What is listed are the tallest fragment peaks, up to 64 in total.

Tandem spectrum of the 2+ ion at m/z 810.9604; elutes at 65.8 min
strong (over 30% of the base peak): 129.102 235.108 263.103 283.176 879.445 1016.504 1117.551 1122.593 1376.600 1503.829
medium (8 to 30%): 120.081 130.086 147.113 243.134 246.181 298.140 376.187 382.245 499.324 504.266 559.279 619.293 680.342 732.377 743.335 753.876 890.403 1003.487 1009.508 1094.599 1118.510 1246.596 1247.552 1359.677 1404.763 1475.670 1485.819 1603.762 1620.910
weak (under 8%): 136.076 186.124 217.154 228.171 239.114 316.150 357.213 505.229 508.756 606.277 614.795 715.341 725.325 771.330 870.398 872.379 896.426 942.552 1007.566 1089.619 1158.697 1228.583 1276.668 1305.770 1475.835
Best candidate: DSLFYNRLLPGKVV
Reliability: 0.99
Modifications: none | Calculated monoisotopic mass: 1619.9035 Da | Precursor mass error: +1.7 ppm | Matched intensity: 35% | Backbone bonds with an ion: 8 of 13 | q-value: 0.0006 | Source protein: Calpain-6 (CAPN6, Q9Y6Q1) | Position in protein: 37-50 | Neutral mass: 1619.906 Da | Order not shown by the fragments: D1-L3, Y5-R7, P10-G11
Marked peaks:
* 1122.593 = b9
* 283.176 = internal PGK
* 1503.829 = b13
* 499.324 = y5
* 1620.910 = prec
* 382.245 = internal PGKV
* 1094.599 = a9
* 120.081 = Imm-F
* 1009.508 = b8
* 1485.819 = b13-H2O
* 298.140 = b3-H2O
* 1404.763 = b12
* 1158.697 = y10
* 1276.668 = b11
* 316.150 = b3
* 1305.770 = y11
* 1475.835 = a13
* 136.076 = Imm-Y
* 896.426 = b7
* 217.154 = y2
Further peaks fit a co-eluting peptide: DFLETHFLDEEVK (2+), giving y1 147.113, y2 246.181, b2 263.103, b3 376.187, y4 504.266, b4 505.229, b5 606.277, y5 619.293, y6 732.377, b6 743.335, y7 879.445, b7 890.403, b8 1003.487, y8 1016.504, y9 1117.551, b9 1118.510, y10 1246.596, b10 1247.552, y11 1359.677, b11 1376.600, b12 1475.670

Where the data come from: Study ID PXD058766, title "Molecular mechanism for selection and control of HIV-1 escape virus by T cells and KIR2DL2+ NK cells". The study's record names Homo sapiens and Human immunodeficiency virus 1. Experimental condition: strain: CD4.221-C*12:02; material: B lymphoblastoid cells; treatment: HIV-1 NL4-3 PolV472A infection; genotype: virus Pol V472A mutant; time: 3 days post infection; extract: HLA class I peptides (W6/32 immunoprecipitation); fraction: even fraction pool. Was there a digestion step? No, the peptides were measured without protease treatment. Data acquired on Q Exactive HF.